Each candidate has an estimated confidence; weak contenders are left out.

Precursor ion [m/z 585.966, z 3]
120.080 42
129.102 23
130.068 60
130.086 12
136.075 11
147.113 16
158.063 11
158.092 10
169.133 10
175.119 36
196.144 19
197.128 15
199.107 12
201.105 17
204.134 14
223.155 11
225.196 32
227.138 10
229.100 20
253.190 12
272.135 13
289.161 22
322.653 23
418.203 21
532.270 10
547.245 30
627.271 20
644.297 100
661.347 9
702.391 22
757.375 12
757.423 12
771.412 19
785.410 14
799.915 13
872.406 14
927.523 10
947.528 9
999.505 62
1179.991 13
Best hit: [+26.0157]-MAFRPGVVDLPEENR - highly likely, 90%
PTMs: an acetaldehyde adduct on the N-terminus
Calculated monoisotopic mass: 1754.8774 Da
Explained intensity: 65%
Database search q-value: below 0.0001
From protein: Double-strand-break repair protein rad21 homolog (RAD21, O60216)
Residues: 87-101
Observed mass: 1754.876 Da
Peak assignments: 120.08 -> Imm-F; 130.07 -> a1; 158.06 -> b1; 158.09 -> y1-NH3; 175.12 -> y1; 201.11 -> a2; 229.10 -> b2; 272.14 -> y2-NH3; 289.16 -> y2; 322.65 -> y5 2+; 418.20 -> y3; 532.27 -> b4; 547.25 -> y4; 627.27 -> y5-NH3; 644.30 -> y5; 757.38 -> y6; 785.41 -> b7; 799.92 -> y14 2+; 872.41 -> y7; 999.51 -> b9

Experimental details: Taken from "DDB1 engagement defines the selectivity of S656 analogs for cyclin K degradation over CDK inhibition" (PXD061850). The sample originates from Homo sapiens. The sample: strain: OCI-AML5; material: cells. Proteins were proteolysed with trypsin. Instrument = Q Exactive HF; fragmentation = HCD.